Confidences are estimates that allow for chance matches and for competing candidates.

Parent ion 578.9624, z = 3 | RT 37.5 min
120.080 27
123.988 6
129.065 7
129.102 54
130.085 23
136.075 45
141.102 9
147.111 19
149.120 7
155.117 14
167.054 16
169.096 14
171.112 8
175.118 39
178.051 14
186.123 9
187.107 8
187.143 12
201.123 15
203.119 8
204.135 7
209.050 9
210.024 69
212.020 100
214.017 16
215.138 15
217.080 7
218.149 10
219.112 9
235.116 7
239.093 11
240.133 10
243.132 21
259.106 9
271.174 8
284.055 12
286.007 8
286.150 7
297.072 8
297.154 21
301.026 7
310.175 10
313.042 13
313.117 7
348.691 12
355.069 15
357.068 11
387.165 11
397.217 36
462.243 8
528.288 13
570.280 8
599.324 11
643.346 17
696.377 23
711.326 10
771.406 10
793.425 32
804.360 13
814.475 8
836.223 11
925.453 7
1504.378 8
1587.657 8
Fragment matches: 175.118 = y1, 286.150 = y3-NH3, 348.691 = y8++, 397.217 = y9++, 528.288 = y6, 599.324 = y7, 696.377 = y8, 793.425 = y9
Best match: SSDTLAPAQAPPAAGPAGR
Chance of being right: 90%
Could also be: none
Precursor mass error: -2.5 ppm

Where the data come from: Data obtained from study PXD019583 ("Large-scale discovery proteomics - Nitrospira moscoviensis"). Taxonomy: Nitrospira moscoviensis. Sample conditions: run type: fraction series; strain: M-1; genome: NZ_CP011801.1; material: cells; medium: NOB mineral salts medium with nitrite; setting: membrane bioreactor, steady state; extract: soluble protein fraction, high pH reversed-phase fractionated; fraction: high pH fraction 3. Protease used: trypsin. Instrument of acquisition: Q Exactive.